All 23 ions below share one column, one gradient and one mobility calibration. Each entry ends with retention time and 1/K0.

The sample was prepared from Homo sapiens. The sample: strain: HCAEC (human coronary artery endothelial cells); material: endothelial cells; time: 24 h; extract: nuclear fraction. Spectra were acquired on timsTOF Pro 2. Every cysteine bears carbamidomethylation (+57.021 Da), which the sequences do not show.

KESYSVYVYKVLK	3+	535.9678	24.3	0.814
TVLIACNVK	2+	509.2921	18.1	0.842
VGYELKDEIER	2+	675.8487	18.7	0.975
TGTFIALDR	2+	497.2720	24.9	0.831
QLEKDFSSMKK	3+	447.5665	9.7	0.733
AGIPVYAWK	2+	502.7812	29.8	0.821
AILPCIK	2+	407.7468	24.4	0.756
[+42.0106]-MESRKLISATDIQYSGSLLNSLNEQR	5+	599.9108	35.9	0.829
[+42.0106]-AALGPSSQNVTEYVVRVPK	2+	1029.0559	39.8	1.257
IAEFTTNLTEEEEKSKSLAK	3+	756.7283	24.6	0.977
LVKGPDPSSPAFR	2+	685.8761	15.9	0.968
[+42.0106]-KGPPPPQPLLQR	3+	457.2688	17.4	0.769
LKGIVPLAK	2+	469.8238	17.9	0.829
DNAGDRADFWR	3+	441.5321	18.3	0.753
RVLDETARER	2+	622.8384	7.5	0.931
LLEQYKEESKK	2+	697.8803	8.6	0.982
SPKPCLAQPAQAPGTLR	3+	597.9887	29.7	0.901
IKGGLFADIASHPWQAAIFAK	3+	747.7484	44.9	1.046
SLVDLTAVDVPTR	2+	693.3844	38.3	0.971
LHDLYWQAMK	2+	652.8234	24.1	0.936
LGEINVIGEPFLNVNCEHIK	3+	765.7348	43.2	1.008
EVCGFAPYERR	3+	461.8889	15.2	0.766
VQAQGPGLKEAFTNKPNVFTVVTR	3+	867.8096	33.2	1.029